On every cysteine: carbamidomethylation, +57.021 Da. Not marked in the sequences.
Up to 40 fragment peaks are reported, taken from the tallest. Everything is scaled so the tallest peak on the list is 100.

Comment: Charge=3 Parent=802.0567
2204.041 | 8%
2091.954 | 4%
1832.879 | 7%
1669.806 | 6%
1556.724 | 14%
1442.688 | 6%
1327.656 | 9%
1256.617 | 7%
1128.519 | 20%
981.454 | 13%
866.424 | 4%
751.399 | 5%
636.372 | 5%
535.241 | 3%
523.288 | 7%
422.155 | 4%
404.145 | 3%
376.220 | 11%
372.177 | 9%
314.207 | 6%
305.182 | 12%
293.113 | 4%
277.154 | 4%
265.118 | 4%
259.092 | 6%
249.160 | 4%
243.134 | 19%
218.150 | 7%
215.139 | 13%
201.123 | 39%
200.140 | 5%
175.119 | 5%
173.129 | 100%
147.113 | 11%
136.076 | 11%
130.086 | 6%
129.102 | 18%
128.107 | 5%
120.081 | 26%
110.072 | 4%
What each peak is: 147.113 = y1 +K; 218.150 = y2 +A; 305.182 = y3 +S; 376.220 = y4 +A; 523.288 = y5 +F; 636.372 = y6 +L; 751.399 = y7 +D; 866.424 = y8 +D; 981.454 = y9 +D; 1128.519 = y10 +F; 1256.617 = y11 +K; 1327.656 = y12 +A; 1442.688 = y13 +D; 1556.724 = y14 +N; 1669.806 = y15 +L; 1832.879 = y16 +Y; 2204.041 = y19 +LEE; 201.123 = b2 +SI; 314.207 = b3 +L; 129.102 = y1-18; 130.086 = y1-17; 200.140 = y2-18; 173.129 = a2; 215.139 = int LE-28; 243.134 = int LE; 249.160 = int YL-28; 259.092 = int EE; 265.118 = int EY-28; 277.154 = int YL; 293.113 = int EY; 372.177 = int LEE; 404.145 = int EEY-18; 422.155 = int EEY; 535.241 = int LEEY; 120.081 = imm. F; 136.076 = imm. Y
Leading candidate: SILEEYLNDAKFDDDLFASAK 0.99
Chemical formula: C108H162N24O38
Calculated mass: 2403.1482 Da
Precursor mass error: +0.0 ppm
Explained intensity: 96%

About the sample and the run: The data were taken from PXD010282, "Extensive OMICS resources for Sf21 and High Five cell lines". The study's record names Spodoptera frugiperda and Trichoplusia ni. The sample: strain: Sf21; material: cells; extract: tryptic peptides, high pH reversed-phase prefractionated; method: MaxQuant Andromeda peak list, HCD FTMS. Cleaved with trypsin. Peaks come from MaxQuant's processed lists, in which most multiply charged fragments are given as 1+.